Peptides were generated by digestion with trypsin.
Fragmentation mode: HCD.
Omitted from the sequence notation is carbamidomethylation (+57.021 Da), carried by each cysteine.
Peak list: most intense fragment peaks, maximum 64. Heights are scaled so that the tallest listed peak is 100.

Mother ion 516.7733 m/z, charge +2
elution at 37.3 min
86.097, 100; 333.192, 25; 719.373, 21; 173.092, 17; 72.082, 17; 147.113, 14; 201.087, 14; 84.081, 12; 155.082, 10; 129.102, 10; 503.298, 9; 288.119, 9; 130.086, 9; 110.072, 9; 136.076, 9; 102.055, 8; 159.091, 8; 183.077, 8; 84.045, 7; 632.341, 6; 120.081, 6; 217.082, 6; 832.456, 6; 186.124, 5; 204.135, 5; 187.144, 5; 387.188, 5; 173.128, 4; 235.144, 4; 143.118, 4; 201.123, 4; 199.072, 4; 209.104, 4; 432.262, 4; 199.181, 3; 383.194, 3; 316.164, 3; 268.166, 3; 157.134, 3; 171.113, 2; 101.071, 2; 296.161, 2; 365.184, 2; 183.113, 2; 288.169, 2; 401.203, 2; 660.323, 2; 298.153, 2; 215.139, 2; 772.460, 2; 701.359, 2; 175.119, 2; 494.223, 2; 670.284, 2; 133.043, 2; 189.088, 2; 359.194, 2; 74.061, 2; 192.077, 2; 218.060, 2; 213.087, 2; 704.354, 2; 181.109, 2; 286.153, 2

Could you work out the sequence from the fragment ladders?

With a charge of 2+, the precursor at m/z 516.7733 amounts to 1031.532 Da as a neutral molecule.

The y ions, taken from the C-terminus, build up from water plus a proton (19.018):
y1 147.113: +128.095 = K
y2 333.192: +186.079 = W
y3 432.262: +99.070 = V
y4 503.298: +71.036 = A
y5 632.341: +129.043 = E
y6 719.373: +87.032 = S
y7 832.456: +113.083 = L/I
Step from the last y ion to MH+: 200.08 = a mass that would fit A + E

We read the b series from the N-terminus, starting from a proton (1.007):
b2 201.087: +200.080 = a mass that would fit A + E
b4 401.203: +200.116 = a mass that would fit L/I + S, or T + V

Combined: [gap 200.080]LSEAVWK. These steps give only the mass of each gap. Any L could be I.

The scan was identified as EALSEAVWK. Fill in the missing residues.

200.080 Da is EA, whose residues add up to 200.080.
Calculated mass 1031.529 Da; observed 1031.532 Da.

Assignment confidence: 99%
Matched peaks: 147.113 y1, 333.192 y2, 432.262 y3, 503.298 y4, 632.341 y5, 719.373 y6, 832.456 y7, 201.087 b2, 401.203 b4, 129.102 y1-H2O, 130.086 y1-NH3, 316.164 y2-NH3, 701.359 y6-H2O, 183.077 b2-H2O, 296.161 b3-H2O, 383.194 b4-H2O, 102.055 a1, 173.092 a2, 143.118 internal-AV-CO, 171.113 internal-AV, 173.128 internal-LS-CO, 183.113 internal-LS-H2O, 189.088 internal-SE-CO, 199.072 internal-SE-H2O, 201.123 internal-LS, 217.082 internal-SE, 286.153 internal-VW, 288.119 internal-SEA, 387.188 internal-SEAV, 72.082 immonium V, 84.045 immonium E-H2O, 84.081 immonium K-NH3, 86.097 immonium L/I, 159.091 immonium W